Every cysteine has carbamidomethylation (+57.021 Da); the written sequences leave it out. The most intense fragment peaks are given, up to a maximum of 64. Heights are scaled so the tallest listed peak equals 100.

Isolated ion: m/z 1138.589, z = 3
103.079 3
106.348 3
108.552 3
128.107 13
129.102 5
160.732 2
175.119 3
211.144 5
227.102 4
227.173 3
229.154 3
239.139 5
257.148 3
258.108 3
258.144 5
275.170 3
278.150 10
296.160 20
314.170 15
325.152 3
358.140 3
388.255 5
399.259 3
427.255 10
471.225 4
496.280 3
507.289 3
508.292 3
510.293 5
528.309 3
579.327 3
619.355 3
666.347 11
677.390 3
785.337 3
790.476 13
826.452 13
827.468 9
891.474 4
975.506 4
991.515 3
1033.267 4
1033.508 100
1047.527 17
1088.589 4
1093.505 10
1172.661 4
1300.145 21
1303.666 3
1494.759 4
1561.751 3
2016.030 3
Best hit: [+42.0106]-LTGLTSSIPEMILGHLFSQEELSGNSELIQK
Estimated confidence: weak
Peaks accounted for: {"a1": 128.107, "y1-H2O": 129.102, "a2": 229.154, "b2-H2O": 239.139, "b2": 257.148, "y2-NH3": 258.144, "y2": 275.170, "b3-H2O": 296.160, "b3": 314.170, "internal PEM": 358.140, "y3": 388.255, "a4": 399.259, "b4": 427.255, "internal IPEM": 471.225, "b5-H2O": 510.293, "b5": 528.309, "y9": 975.506, "y10": 1088.589, "y23²⁺": 1300.145, "y14": 1561.751}

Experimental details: The biological source of the sample is Homo sapiens. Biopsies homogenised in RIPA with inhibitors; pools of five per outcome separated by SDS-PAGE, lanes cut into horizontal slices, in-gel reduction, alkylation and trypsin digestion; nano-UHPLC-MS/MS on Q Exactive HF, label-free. The sample: run type: fraction series; material: kidney cortex biopsy, pooled; fraction: gel slice 15. The proteins were cleaved with trypsin. The peptides were measured on Q Exactive HF.